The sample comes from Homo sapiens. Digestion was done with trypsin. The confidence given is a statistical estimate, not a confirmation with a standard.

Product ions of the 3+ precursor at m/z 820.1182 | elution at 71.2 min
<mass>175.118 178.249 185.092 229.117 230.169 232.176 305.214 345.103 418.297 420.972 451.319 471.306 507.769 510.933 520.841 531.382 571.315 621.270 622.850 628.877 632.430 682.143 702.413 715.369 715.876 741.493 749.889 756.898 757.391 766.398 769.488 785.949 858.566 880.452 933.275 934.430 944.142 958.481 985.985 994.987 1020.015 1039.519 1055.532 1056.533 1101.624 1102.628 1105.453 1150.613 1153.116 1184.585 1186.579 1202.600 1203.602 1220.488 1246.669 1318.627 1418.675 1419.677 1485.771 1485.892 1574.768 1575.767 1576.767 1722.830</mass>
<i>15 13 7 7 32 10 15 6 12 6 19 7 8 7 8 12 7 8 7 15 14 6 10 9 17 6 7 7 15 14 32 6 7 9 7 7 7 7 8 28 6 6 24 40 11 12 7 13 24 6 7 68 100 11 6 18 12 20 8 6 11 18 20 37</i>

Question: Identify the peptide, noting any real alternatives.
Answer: [TMTpro]-K[TMTpro]FGVTDFPSC[Carbamidomethyl]YLLFR
Posterior probability: 0.99

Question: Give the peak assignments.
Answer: 175.118 y1, 305.214 whole tag, 471.306 b3²⁺, 520.841 b4²⁺, 621.270 internal-PSC[Carbamidomethyl]YL, 628.877 b6²⁺, 702.413 b7²⁺, 958.481 y7, 1055.532 y8, 1184.585 y9-H2O, 1202.600 y9, 1203.602 y9 isotope, 1418.675 y11, 1574.768 y13, 1575.767 y13 isotope, 1576.767 y13 2nd isotope

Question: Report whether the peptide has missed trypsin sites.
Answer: 1 skipped, after K1.